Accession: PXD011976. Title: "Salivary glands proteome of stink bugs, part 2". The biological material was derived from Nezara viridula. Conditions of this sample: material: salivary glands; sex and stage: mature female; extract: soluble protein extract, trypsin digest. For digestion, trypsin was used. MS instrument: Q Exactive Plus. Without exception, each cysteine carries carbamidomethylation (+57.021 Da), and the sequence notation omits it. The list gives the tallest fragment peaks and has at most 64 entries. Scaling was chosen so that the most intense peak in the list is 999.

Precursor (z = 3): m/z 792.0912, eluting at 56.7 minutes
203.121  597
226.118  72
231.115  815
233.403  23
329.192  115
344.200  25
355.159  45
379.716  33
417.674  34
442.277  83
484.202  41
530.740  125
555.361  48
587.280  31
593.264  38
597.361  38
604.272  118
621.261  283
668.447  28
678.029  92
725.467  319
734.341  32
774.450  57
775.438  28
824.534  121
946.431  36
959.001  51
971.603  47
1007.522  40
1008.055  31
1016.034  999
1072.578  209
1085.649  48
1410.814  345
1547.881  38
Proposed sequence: VMIPQEEHPDINFVGLLIGPR
Est. probability: 0.99
Mods: none | Chemical formula: C108H172N28O30S | Monoisotopic mass: 2373.2515 Da | Intensity explained: 87% | Bond coverage: 12 of 20 | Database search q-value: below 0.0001 | Protein match: Branchpoint-bridging protein (NEZAVI_LOCUS9746, A0A9P0HEE5) | Measured neutral mass: 2373.252 Da | Residues the ladder does not order: V1-M2, P4-E7, P9-I11, G19-R21
Peak identities: [(329.192, "y3"), (442.277, "y4"), (555.361, "y5"), (668.447, "y6"), (725.467, "y7"), (824.534, "y8"), (971.603, "y9"), (1085.649, "y10"), (1410.814, "y13"), (1547.881, "y14"), (1016.034, "y18 2+"), (1072.578, "y19 2+"), (231.115, "b2"), (344.200, "b3"), (959.001, "y17-NH3 2+"), (1007.522, "y18-NH3 2+"), (203.121, "a2"), (226.118, "int. PQ"), (355.159, "int. PQE"), (484.202, "int. PQEE"), (587.280, "int. PDINF"), (621.261, "int. PQEEH")]